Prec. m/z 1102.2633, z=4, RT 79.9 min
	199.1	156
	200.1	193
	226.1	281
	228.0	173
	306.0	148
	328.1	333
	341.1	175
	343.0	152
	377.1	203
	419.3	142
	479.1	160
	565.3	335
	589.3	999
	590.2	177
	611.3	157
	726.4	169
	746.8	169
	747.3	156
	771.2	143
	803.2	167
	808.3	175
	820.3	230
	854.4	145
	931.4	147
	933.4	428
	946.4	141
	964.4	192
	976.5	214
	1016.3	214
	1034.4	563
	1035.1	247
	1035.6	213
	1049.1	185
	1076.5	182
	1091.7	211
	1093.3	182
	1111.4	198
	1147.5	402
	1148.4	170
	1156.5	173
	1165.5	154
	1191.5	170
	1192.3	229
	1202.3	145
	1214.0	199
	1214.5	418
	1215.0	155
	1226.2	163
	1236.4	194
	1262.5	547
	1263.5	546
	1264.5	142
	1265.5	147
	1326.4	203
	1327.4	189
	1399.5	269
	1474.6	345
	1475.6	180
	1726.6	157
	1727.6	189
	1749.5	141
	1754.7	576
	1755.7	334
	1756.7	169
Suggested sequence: [Carbamidomethyl]-RPC[Carbamidomethyl]FSDLTLDETYVPKPFDGESFTFHADIC[Carbamidomethyl]TLPDTEK (40%); or RPC[Carbamidomethyl]FSD[Carbamidomethyl]LTLDETYVPKPFDGESFTFHADIC[Carbamidomethyl]TLPDTEK (15%)
Precursor neutral mass: 4405.024 Da
What each peak is for the first candidate:
| m/z | ion |
|---|---|
| 377.1 | y3 |
| 589.3 | y5 |
| 590.2 | y5 13C |
| 746.8 | b12++ |
| 803.2 | y7 or b6-NH3 |
| 820.3 | b6 |
| 933.4 | b7 |
| 946.4 | y8-NH3 |
| 1016.3 | b8-H2O |
| 1034.4 | b8 or y18++ |
| 1049.1 | y27+++ or b26+++ |
| 1076.5 | y9 |
| 1147.5 | b9 |
| 1148.4 | b9 13C |
| 1156.5 | y20-H2O++ |
| 1165.5 | y20++ |
| 1191.5 | y10 |
| 1214.5 | y21++ |
| 1262.5 | y11 or b10 |
| 1326.4 | y23++ |
| 1399.5 | y12 |
| 1474.6 | b12-H2O |
| 1754.7 | b14 |
| 1755.7 | b14 13C |

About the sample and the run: Enzyme: trypsin. Fragment ions were generated by HCD. Fragment m/z values are accurate only to about 0.5.